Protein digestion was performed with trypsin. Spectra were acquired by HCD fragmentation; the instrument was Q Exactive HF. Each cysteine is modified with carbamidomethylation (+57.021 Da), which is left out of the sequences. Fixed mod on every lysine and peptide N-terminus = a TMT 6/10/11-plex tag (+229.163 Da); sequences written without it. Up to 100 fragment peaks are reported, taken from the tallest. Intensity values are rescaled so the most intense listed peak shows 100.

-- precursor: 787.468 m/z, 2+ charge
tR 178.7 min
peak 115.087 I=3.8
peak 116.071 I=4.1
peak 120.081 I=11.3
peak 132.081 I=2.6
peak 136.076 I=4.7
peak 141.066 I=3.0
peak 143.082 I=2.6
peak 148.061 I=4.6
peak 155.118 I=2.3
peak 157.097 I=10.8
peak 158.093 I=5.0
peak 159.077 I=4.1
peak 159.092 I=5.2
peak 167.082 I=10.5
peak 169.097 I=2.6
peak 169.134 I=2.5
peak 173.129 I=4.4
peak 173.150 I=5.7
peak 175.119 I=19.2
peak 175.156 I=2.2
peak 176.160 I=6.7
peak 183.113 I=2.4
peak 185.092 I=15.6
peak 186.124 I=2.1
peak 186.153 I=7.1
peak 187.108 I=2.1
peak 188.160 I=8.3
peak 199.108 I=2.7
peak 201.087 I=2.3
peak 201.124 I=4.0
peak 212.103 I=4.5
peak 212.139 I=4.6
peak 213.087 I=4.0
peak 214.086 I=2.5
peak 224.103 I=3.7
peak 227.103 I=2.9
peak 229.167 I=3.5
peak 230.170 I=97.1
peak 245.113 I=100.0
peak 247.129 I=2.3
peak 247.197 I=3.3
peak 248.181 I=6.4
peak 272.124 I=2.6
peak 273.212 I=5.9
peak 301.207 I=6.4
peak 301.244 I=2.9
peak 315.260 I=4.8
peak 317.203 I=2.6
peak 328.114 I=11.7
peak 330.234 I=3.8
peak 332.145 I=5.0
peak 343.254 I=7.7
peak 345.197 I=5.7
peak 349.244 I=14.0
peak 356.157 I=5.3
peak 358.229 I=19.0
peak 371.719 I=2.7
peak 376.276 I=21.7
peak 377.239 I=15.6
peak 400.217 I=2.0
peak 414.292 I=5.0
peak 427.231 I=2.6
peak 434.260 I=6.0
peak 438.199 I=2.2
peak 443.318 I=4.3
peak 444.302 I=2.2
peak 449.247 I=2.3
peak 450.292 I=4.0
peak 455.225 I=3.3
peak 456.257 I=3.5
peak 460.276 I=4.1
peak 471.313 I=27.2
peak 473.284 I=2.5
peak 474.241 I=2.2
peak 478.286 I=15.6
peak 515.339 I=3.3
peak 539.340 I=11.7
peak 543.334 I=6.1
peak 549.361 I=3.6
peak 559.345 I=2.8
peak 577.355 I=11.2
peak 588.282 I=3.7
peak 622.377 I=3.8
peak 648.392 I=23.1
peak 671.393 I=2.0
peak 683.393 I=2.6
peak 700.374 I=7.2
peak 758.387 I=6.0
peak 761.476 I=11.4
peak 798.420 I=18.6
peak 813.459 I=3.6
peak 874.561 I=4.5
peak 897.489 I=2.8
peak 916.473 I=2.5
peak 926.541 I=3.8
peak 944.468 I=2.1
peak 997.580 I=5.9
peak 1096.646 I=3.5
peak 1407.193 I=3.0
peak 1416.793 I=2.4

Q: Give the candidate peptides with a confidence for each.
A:
1. FTVALLPSGNVAR (confident)

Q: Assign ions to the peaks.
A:
230.170 tag ion
648.392 b4
175.119 y1
377.239 b1
478.286 b2
349.244 a1
761.476 b5
120.081 Imm-F
577.355 b3
700.374 y7
997.580 y10
356.157 internal PSGN
158.093 y1-17
874.561 b6
460.276 b2-18
450.292 a2
926.541 y9
813.459 y8
549.361 a3
1096.646 y11
455.225 internal PSGNV
559.345 b3-18

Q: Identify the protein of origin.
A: Peptidase M24 domain-containing protein (EHUX00137_LOCUS35417, A0A7S3TAY1), residues 362 to 374; it is shared, with other genes numbering 1.

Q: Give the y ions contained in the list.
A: y1, y7, y8, y9, y10 and y11.